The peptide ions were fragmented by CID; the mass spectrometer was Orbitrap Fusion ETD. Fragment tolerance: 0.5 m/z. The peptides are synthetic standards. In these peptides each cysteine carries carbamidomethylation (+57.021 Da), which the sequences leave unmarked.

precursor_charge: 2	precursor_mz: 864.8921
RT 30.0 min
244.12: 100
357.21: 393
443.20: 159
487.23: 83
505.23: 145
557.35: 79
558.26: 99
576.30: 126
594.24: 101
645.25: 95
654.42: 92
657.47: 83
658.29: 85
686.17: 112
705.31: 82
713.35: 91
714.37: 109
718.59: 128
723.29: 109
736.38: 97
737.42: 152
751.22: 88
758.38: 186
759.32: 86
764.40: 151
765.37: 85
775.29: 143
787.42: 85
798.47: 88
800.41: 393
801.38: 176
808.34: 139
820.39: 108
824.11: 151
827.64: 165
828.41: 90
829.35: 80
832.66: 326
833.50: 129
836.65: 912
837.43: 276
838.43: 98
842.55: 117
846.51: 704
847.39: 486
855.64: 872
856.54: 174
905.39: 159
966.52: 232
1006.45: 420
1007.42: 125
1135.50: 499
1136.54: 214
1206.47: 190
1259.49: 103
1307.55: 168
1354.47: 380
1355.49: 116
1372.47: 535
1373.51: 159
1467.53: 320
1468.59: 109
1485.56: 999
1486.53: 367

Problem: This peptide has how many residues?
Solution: 14 residues in total.

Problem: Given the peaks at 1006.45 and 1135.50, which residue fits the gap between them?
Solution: The observed gap, 129.05, agrees with the residue mass of glutamate (E), 129.04.

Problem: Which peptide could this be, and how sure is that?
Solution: EYETAETM(+15.99)CQILPK
Match confidence: 0.99
Competing matches: none

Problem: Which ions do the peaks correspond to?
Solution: y2 244.12; y3 357.21; y6 758.38; y7 905.39; y8 1006.45; y9 1135.50; y10 1206.47; y11 1307.55; y11^2 654.42; y13^2 800.41; b5 594.24; b6 723.29; b10 1259.49; b11 1372.47; b12 1485.56; b4-18 505.23; b6-18 705.31; b9-18^2 557.35; b11-18 1354.47; b12-18 1467.53; precursor-18^2 855.64; y6 iso1 759.32; y8 iso1 1007.42; y9 iso1 1136.54; b11 iso1 1373.51; b12 iso1 1486.53

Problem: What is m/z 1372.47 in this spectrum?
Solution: m/z 1372.47 is identified as b11, representing the first 11 residues (EYETAETMCQI), charge 1+.

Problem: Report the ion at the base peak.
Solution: The ion b12 gives the peak at m/z 1485.56; it corresponds to the first 12 residues (EYETAETMCQIL), charge 1+.